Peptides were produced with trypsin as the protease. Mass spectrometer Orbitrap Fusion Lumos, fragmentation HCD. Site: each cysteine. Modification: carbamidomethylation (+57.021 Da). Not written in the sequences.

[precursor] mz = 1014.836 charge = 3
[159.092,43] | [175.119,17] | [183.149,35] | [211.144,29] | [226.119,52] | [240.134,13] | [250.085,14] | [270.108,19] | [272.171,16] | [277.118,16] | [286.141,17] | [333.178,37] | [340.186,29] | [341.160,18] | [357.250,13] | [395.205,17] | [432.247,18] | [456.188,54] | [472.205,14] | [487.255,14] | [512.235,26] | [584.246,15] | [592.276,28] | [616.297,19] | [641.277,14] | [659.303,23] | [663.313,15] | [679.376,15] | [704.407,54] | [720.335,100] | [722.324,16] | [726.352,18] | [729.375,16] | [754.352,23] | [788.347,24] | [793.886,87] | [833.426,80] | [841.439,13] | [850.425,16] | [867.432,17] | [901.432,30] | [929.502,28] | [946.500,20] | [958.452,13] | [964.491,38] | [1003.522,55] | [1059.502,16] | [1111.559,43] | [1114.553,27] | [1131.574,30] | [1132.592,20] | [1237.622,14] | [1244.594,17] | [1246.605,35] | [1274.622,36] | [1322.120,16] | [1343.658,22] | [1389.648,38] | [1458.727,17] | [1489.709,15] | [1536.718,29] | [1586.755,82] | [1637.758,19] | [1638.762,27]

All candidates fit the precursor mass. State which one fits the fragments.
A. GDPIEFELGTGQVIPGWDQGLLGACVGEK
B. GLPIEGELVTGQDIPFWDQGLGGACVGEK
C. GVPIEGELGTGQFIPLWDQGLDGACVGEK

Option A, GDPIEFELGTGQVIPGWDQGLLGACVGEK. Matching b and y ions: 23 for A, 6 for B and 5 for C.

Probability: 0.99
Interpreted peaks:
| m/z | ion |
|---|---|
| 159.092 | imm W |
| 183.149 | PI-CO internal |
| 211.144 | PI internal |
| 270.108 | b3 |
| 277.118 | EF internal |
| 286.141 | VGE internal |
| 333.178 | y3 |
| 340.186 | PIE internal |
| 341.160 | PGW internal |
| 432.247 | y4 |
| 456.188 | PGWD internal |
| 487.255 | PIEF internal |
| 512.235 | b5 |
| 584.246 | PGWDQ internal |
| 592.276 | y5 |
| 616.297 | PIEFE internal |
| 659.303 | b6 |
| 663.313 | y6 |
| 720.335 | y7 |
| 788.347 | b7 |
| 793.886 | y15^2 |
| 833.426 | y8 |
| 850.425 | y16^2 |
| 901.432 | b8 |
| 946.500 | y9 |
| 958.452 | b9 |
| 1003.522 | y10 |
| 1059.502 | b10 |
| 1114.553 | y11-NH3 |
| 1131.574 | y11 |
| 1244.594 | b12 |
| 1246.605 | y12 |
| 1343.658 | b13 |
| 1489.709 | y14 |
| 1586.755 | y15 |